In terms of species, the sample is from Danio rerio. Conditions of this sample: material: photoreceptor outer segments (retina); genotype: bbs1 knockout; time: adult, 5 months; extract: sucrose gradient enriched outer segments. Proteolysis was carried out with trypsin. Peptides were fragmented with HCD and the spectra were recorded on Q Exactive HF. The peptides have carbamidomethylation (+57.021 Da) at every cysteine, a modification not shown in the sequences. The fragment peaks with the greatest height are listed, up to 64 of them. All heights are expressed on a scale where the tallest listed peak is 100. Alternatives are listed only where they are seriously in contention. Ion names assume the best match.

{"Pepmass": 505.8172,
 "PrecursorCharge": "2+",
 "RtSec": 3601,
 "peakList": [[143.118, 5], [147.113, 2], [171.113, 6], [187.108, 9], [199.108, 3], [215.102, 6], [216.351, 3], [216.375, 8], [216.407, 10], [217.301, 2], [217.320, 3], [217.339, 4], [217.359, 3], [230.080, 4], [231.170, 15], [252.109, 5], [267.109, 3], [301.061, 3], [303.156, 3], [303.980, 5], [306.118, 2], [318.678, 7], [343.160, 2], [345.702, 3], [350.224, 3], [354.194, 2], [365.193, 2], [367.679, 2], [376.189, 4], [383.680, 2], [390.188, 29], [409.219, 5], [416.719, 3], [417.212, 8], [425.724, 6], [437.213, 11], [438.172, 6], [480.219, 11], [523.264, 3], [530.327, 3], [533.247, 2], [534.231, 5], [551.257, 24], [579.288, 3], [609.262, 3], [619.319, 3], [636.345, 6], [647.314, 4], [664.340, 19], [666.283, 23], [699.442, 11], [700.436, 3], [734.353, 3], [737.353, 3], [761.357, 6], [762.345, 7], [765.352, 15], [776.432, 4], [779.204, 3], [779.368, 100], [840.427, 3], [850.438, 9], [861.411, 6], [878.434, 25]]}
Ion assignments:
y1+ 147.113
y7+ 699.442
y7++ 350.224
b2+ 199.108
a2+ 171.113
Best hit: TPLPAGTILK [0.85]
Theoretical neutral mass: 1009.6172 Da | Error: +2.6 ppm | Protein match: Host cell factor 1 (hcfc1b, A0A8M9PQY4) | Protein's organism: Danio rerio | Order not shown by the fragments: T1-P2, P4-L9